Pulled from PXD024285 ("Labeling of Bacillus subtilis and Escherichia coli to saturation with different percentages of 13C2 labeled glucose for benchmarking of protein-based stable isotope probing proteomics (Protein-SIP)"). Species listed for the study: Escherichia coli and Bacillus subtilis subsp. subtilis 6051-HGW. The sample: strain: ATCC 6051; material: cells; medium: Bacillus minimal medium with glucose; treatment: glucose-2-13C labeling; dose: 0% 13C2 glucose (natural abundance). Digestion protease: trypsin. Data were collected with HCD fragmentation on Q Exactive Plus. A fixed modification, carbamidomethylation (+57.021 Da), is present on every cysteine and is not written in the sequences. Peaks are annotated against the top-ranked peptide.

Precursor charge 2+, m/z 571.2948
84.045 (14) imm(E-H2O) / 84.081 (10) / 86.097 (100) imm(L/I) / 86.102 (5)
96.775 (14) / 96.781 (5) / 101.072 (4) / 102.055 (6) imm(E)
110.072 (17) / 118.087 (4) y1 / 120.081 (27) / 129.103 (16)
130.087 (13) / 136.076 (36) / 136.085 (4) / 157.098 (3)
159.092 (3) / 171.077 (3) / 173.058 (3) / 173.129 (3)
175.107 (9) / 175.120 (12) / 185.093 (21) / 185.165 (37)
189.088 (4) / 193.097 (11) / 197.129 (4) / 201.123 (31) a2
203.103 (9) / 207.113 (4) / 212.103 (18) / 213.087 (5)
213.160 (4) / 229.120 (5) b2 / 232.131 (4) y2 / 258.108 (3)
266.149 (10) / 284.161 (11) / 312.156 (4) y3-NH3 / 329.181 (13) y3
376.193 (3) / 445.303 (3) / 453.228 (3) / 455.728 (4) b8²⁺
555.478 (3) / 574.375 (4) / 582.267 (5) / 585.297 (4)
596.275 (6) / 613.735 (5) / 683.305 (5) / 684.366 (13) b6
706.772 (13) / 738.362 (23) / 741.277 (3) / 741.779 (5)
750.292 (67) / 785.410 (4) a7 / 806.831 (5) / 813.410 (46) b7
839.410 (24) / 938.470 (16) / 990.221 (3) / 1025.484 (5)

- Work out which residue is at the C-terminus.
  Valine, i.e. V.

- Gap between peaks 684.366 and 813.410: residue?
  The observed gap, 129.044, agrees with the residue mass of glutamate (E), 129.043.

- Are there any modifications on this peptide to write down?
  No modification to report.

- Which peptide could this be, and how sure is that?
  DLLRGEEPNV
Estimated confidence: 0.98
Close rivals: none

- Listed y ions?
  y1, y2 and y3.

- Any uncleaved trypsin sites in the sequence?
  Missed cleavage count: 1; located after R4.

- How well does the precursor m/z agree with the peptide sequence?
  The expected m/z is 571.2960, making the error -2.1 ppm.